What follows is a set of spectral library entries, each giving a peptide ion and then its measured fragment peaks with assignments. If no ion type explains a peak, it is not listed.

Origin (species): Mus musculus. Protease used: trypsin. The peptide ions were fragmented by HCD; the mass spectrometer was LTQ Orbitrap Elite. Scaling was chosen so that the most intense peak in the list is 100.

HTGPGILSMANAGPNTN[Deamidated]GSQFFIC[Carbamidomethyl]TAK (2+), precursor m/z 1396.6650
129.102 ... 11 <y1-H2O>
147.112 ... 16 <y1>
218.149 ... 17 <y2>
239.114 ... 31 <b2>
319.197 ... 34 <y3>
479.228 ... 98 <y4>
535.297 ... 26 <a6>
545.285 ... 28 <b6-H2O>
563.292 ... 38 <b6>
592.313 ... 49 <y5>
648.378 ... 18 <a7>
658.367 ... 14 <b7-H2O>
676.377 ... 41 <b7>
739.381 ... 52 <y6>
745.404 ... 12 <b8-H2O>
763.401 ... 17 <b8>
876.442 ... 17 <b9-H2O>
886.445 ... 31 <y7>
894.451 ... 26 <b9>
945.430 ... 16 <b20-NH3^2>
965.486 ... 33 <b10>
1014.521 ... 11 <y8>
1027.478 ... 16 <b21^2>
1079.527 ... 32 <b11>
1101.535 ... 12 <y9>
1132.564 ... 15 <b12-H2O>
1140.569 ... 11 <y10-H2O>
1150.570 ... 63 <b12>
1158.557 ... 60 <y10>
1189.561 ... 9 <b13-H2O>
1207.590 ... 30 <b13>
1249.091 ... 11 <y24^2>
1273.578 ... 12 <y11>
1387.650 ... 41 <precursor-H2O^2>
1388.151 ... 100 <precursor-NH3^2>
1585.727 ... 28 <y14>
1634.745 ... 28 <b17>
1642.739 ... 42 <y15>
1713.760 ... 20 <y16>
1827.815 ... 16 <y17>
1898.861 ... 10 <y18>
How sure: 98%